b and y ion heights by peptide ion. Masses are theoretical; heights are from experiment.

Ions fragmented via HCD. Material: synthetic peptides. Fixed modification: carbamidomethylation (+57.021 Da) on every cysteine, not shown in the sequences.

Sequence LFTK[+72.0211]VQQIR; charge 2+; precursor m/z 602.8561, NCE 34
175.119 26 y1
261.160 19 b2
288.203 16 y2
362.207 4 b3
416.262 15 y3
422.256 4 y6^2+
472.780 7 y7^2+
544.320 57 y4
546.314 2 y8^2+
562.324 2 b4
643.389 76 y5
843.505 40 y6
944.552 100 y7
1091.621 12 y8

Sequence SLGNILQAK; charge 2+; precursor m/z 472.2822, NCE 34
147.113 15 y1
201.123 45 b2
218.150 21 y2
258.145 9 b3
346.208 29 y3
372.188 5 b4
459.293 43 y4
485.272 2 b5
572.377 17 y5
686.420 9 y6
726.414 10 b7
743.441 100 y7

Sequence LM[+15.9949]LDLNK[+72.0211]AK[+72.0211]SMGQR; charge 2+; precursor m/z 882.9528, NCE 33
175.119 100 y1
261.127 36 b2
489.238 14 b4
491.239 13 y4
578.271 26 y5
849.425 44 y7
1049.541 27 y8
1163.584 30 y9
1274.666 54 b10
1276.668 31 y10
1391.695 27 y11
1504.779 30 y12

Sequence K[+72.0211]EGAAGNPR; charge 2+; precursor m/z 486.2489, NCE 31
175.119 89 y1
222.122 1 y4^2+
272.172 8 y2
330.166 20 b2
386.215 5 y3
387.187 11 b3
399.193 1 b8^2+
443.236 11 y4
458.225 4 b4
514.273 21 y5
585.310 7 y6
642.332 100 y7
700.326 1 b7
771.374 24 y8
797.379 4 b8

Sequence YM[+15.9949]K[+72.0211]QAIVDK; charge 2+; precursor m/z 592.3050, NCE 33
147.113 68 y1
262.140 70 y2
311.106 20 b2
320.144 2 b4^2+
355.663 1 b5^2+
361.208 47 y3
437.256 5 y7^2+
474.292 19 y4
510.773 15 y8^2+
511.222 14 b3
519.252 2 b8^2+
545.329 36 y5
639.281 8 b4
673.388 30 y6
710.318 19 b5
823.402 8 b6
873.504 100 y7
922.470 2 b7
1020.539 15 y8
1037.497 10 b8

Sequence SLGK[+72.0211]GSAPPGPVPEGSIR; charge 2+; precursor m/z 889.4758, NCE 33
175.119 7 y1
201.123 6 b2
258.145 7 b3
288.203 1 y2
432.257 7 y4
434.232 5 b9^2+
504.777 6 y10^2+
553.304 61 y11^2+
658.352 27 y6
854.473 7 y8
911.495 11 y9
1008.547 22 y10
1105.600 100 y11
1176.637 14 y12
1263.669 9 y13
1320.691 24 y14

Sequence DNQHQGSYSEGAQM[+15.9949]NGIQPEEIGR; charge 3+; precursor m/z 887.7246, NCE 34
175.119 20 y1
232.140 18 y2
345.224 15 y3
350.685 5 y6^2+
358.136 2 b3
474.267 11 y4
495.195 6 b4
602.237 4 b11^2+
603.310 4 y5
623.253 10 b5
680.275 7 b6
700.362 100 y6
767.307 7 b7
828.421 35 y7
930.370 7 b8
941.505 9 y8
998.527 18 y9
1017.402 5 b9
1112.569 20 y10
1146.445 10 b10
1203.466 6 b11
1259.605 5 y11
1274.503 10 b12
1402.562 8 b13

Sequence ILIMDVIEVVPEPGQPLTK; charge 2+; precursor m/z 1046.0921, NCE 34
147.113 7 y1
227.175 49 b2
248.160 15 y2
340.259 16 b3
458.297 75 y4
586.327 9 b5
643.377 3 y6
685.395 20 b6
740.430 100 y7
798.479 4 b7
869.473 3 y8
927.522 3 b8
966.525 72 y9
1065.594 19 y10
1164.662 6 y11
1293.705 9 y12
1406.789 6 y13

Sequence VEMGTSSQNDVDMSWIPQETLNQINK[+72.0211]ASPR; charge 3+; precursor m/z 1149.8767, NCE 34
175.119 35 y1
229.118 16 b2
272.172 51 y2
359.204 56 y3
360.159 6 b3
430.241 32 y4
518.228 6 b5
630.357 20 y5
744.400 55 y6
820.351 7 b8
834.439 28 y14^2+
857.484 39 y7
985.543 28 y8
1049.420 8 b10
1099.585 72 y9
1148.489 6 b11
1212.670 25 y10
1263.516 16 b12
1313.717 39 y11
1442.760 33 y12
1570.818 10 y13
1667.871 100 y14

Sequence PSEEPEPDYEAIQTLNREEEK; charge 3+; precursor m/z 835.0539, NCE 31
147.113 19 y1
185.092 39 b2
203.103 2 y3^2+
276.155 10 y2
314.135 31 b3
345.674 1 y5^2+
405.198 6 y3
443.177 45 b4
459.238 1 y7^2+
509.762 2 y8^2+
534.241 2 y4
573.791 3 y9^2+
630.333 7 y10^2+
665.852 6 y11^2+
669.273 11 b6
690.342 2 y5
730.373 2 y12^2+
766.325 2 b7
804.385 9 y6
811.905 13 y13^2+
869.418 1 y14^2+
881.352 8 b8
917.469 10 y7
917.945 60 y15^2+
982.466 14 y16^2+
985.461 5 b17^2+
1018.516 14 y8
1030.992 100 y17^2+
1044.416 1 b9
1095.513 11 y18^2+
1114.503 4 b19^2+
1146.575 20 y9
1160.035 4 y19^2+
1173.458 2 b10
1203.551 15 y20^2+
1259.659 4 y10
1330.696 10 y11
1357.579 8 b12
1459.739 4 y12
1622.802 4 y13
1737.829 1 y14
1834.882 2 y15
1963.924 1 y16